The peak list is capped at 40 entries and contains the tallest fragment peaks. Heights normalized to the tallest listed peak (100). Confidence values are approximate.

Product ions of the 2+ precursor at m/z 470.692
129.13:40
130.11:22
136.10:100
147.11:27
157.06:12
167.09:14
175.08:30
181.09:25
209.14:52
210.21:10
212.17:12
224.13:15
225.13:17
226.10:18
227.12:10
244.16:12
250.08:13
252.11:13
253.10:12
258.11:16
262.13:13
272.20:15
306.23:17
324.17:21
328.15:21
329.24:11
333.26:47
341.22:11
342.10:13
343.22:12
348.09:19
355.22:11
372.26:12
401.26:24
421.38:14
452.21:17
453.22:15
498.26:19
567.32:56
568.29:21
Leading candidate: SSTPS(ph)PER
Estimated confidence: 0.80
Runners-up: SS(ph)TPSPER, probability 0.10; S(ph)STPSPER, probability 0.05
From protein: Intermembrane lipid transfer protein VPS13C (Vps13c, Q8BX70)
Residues: 837-844
Protein's organism: Mus musculus
Observed mass: 939.369 Da
Labelled peaks for the leading candidate:
| m/z | ion |
|---|---|
| 401.26 | y3 |
| 333.26 | y5²⁺ |
| 567.32 | y5-H3PO4 |
| 258.11 | b3-H2O |
| 355.22 | b4-H2O |
| 147.11 | a2 |
| 157.06 | b2-H2O or y1-H2O |
| 175.08 | y1 or b2 |

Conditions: organism=Mus musculus. The mass spectrometer used for acquisition was Orbitrap Fusion Lumos. Fragment masses are of low resolution, good to about 0.5 m/z.